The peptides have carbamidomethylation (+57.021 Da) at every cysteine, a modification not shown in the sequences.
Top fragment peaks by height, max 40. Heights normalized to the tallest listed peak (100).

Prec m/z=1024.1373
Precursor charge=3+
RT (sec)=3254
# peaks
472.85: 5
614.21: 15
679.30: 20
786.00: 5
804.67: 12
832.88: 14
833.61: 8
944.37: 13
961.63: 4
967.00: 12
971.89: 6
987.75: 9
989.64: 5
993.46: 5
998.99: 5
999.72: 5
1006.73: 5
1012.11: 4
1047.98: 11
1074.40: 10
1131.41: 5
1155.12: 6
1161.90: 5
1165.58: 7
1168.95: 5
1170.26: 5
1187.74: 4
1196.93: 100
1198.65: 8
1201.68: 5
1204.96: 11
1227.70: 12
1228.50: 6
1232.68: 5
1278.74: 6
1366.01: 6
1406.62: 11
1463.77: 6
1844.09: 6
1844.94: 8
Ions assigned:
y(10)^2+ 472.85
y(13)^2+ 614.21
b(8) 679.30
y(17)^2+ 804.67
y(18)^2+ 832.88
y(10) 944.37
y(20)-H2O^2+ 961.63
y(21)^2+ 998.99
b(22)^2+ 999.72
b(12) 1074.40
y(25)-H2O^2+ 1187.74
y(25)^2+ 1196.93
y(13) 1227.70
b(14) 1278.74
y(29)^2+ 1366.01
b(15) 1406.62
b(16) 1463.77
b(20) 1844.09
b(20) 13C 1844.94
Peptide: GLP[+15.9949]GPP[+15.9949]GAP[+15.9949]GPQGFQGPPGEPGEP[+15.9949]GGSGP[+15.9949]MGPR, 0.25; alternatively GLP[+15.9949]GPP[+15.9949]GAPGP[+15.9949]QGFQGPPGEPGEP[+15.9949]GGSGPM[+15.9949]GPR, 0.05; alternatively other, 0.70
Too few site-determining ions to place the modification firmly.
Measured neutral mass: 3069.390 Da

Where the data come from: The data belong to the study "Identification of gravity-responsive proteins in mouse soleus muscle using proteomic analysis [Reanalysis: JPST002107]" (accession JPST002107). Sample origin: Mus musculus. Conditions of this sample: strain: C57BL/6J; material: soleus muscle; treatment: hypergravity. The sample was digested using trypsin. The data come from LTQ Orbitrap Elite. The fragment scans are low resolution (about ±0.5 m/z).